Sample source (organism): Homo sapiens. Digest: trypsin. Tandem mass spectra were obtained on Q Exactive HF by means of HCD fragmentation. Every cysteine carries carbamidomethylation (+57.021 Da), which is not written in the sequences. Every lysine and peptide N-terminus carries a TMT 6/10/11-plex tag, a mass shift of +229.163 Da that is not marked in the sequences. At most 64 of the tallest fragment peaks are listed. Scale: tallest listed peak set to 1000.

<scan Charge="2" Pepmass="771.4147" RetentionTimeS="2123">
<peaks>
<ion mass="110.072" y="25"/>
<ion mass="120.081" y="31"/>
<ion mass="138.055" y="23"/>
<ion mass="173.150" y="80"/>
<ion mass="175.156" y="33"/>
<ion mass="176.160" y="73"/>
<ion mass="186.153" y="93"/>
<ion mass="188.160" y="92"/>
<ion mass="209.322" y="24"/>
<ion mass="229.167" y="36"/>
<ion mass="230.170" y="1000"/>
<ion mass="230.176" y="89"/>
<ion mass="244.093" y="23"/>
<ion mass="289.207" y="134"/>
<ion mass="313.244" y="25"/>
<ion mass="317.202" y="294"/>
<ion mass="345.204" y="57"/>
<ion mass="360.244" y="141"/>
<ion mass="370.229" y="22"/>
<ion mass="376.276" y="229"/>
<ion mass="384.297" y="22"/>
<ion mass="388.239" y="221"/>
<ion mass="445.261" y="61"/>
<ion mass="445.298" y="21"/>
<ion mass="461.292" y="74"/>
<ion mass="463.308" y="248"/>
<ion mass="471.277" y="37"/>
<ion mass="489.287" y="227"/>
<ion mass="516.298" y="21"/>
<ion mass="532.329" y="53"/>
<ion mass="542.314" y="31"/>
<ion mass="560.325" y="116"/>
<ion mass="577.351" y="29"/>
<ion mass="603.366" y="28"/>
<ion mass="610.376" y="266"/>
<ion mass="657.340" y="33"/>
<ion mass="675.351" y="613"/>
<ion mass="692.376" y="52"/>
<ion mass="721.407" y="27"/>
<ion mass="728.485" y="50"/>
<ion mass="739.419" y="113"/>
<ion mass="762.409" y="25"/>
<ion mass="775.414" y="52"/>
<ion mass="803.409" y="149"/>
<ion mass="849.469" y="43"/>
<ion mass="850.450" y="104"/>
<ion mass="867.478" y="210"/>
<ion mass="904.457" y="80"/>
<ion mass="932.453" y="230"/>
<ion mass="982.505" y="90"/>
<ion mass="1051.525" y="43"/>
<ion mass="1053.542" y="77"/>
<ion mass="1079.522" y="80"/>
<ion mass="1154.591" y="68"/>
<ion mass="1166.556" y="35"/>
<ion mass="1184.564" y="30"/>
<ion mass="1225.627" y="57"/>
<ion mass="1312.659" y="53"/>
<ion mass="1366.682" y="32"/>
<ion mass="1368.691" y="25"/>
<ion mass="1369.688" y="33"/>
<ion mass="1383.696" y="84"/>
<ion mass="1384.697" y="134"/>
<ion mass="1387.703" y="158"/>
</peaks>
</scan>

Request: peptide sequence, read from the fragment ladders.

The precursor at m/z 771.4147 with charge 2+ has a neutral mass of 1540.815 Da.

y series (read from the C-terminus; start 19.018, water plus a proton):
y1 376.276: +357.258 = K(+229.16)
y2 463.308: +87.032 = S
y3 610.376: +147.068 = F
y4 739.419: +129.043 = E
y5 867.478: +128.059 = Q
y6 982.505: +115.027 = D
y7 1053.542: +71.037 = A
y8 1154.591: +101.049 = T
y9 1225.627: +71.036 = A
Intact peptide (MH+) less the final y ion: 316.20 = S with the terminal +229.16

With a proton (1.007) as the starting point, the b ladder from the N-terminus reads:
b1 317.202: +316.195 = S with the terminal +229.16
b2 388.239: +71.037 = A
b3 489.287: +101.048 = T
b4 560.325: +71.038 = A
b5 675.351: +115.026 = D
b6 803.409: +128.058 = Q
b7 932.453: +129.044 = E
b8 1079.522: +147.069 = F
b9 1166.556: +87.034 = S
Spacing between the final b ion and MH+ minus water: 357.26 = K(+229.16)

The peptide SATADQEFSK is the match, with a theoretical mass of 1540.814 Da.

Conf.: confident
Assigned peaks: 376.276 y1 | 463.308 y2 | 610.376 y3 | 739.419 y4 | 867.478 y5 | 982.505 y6 | 1053.542 y7 | 1154.591 y8 | 1225.627 y9 | 317.202 b1 | 388.239 b2 | 489.287 b3 | 560.325 b4 | 675.351 b5 | 803.409 b6 | 932.453 b7 | 1079.522 b8 | 1166.556 b9 | 445.298 y2-H2O | 721.407 y4-H2O | 849.469 y5-H2O | 850.450 y5-NH3 | 370.229 b2-H2O | 471.277 b3-H2O | 542.314 b4-H2O | 657.340 b5-H2O | 289.207 a1 | 360.244 a2 | 461.292 a3 | 532.329 a4 | 775.414 a6 | 904.457 a7 | 1051.525 a8 | 762.409 precursor-H2O 2+ | 244.093 internal-DQ | 120.081 imm F | 230.170 cleaved tag